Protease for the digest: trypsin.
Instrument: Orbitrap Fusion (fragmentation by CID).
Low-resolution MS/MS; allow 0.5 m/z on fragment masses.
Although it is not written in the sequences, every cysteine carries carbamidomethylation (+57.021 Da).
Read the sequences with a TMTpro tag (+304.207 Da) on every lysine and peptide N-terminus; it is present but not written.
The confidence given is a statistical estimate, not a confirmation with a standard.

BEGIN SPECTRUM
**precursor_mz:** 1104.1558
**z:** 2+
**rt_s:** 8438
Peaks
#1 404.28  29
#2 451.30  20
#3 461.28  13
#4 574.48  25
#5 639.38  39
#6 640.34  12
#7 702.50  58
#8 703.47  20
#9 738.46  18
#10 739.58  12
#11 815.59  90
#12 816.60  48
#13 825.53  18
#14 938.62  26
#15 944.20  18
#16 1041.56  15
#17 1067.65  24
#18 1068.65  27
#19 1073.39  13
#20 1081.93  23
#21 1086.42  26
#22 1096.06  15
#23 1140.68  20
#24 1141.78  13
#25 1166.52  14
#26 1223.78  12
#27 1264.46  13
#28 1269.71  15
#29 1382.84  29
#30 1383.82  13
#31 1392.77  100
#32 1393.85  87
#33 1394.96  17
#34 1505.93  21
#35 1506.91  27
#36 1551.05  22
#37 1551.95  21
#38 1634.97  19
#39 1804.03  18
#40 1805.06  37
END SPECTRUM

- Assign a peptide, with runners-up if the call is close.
  VGIQLPEVELSVSTK
Estimated confidence: 99%
Alternative assignments: none found

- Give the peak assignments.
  {"b1+": 404.28, "y1+": 451.30, "b2+": 461.28, "b3+": 574.48, "y3+": 639.38, "y3+ isotope": 640.34, "b4+": 702.50, "b4+ isotope": 703.47, "y4+": 738.46, "b5+": 815.59, "b5+ isotope": 816.60, "y5+": 825.53, "y6+": 938.62, "b7+": 1041.56, "y7+": 1067.65, "b8+": 1140.68, "b8+ isotope": 1141.78, "b9+": 1269.71, "b10+": 1382.84, "b10+ isotope": 1383.82, "y10+": 1392.77, "y10+ isotope": 1393.85, "y11+": 1505.93, "y14+": 1804.03}

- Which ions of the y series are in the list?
  y1, y3, y4, y5, y6, y7, y10, y11 and y14.

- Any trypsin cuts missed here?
  No.